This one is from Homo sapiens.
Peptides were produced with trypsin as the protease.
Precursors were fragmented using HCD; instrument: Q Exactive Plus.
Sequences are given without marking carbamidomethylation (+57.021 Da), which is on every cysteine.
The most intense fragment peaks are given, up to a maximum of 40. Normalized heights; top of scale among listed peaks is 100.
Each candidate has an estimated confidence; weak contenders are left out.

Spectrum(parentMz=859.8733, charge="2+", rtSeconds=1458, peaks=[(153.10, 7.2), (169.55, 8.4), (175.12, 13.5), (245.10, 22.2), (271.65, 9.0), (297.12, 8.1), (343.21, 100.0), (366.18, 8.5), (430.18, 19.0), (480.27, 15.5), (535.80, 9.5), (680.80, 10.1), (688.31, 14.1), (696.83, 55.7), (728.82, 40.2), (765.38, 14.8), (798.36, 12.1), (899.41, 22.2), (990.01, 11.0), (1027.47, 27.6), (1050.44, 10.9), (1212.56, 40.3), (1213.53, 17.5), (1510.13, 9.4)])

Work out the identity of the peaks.
175.12 y1+; 343.21 y3+; 480.27 y4+; 798.36 y7+; 899.41 y8+; 1027.47 y9+; 1212.56 y11+; 728.82 y13++; 245.10 b2-H2O+; 430.18 int PM(+15.99)GQ

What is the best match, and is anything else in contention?
FDPM(+15.99)GQQTCSAHPAR (prob. 0.99)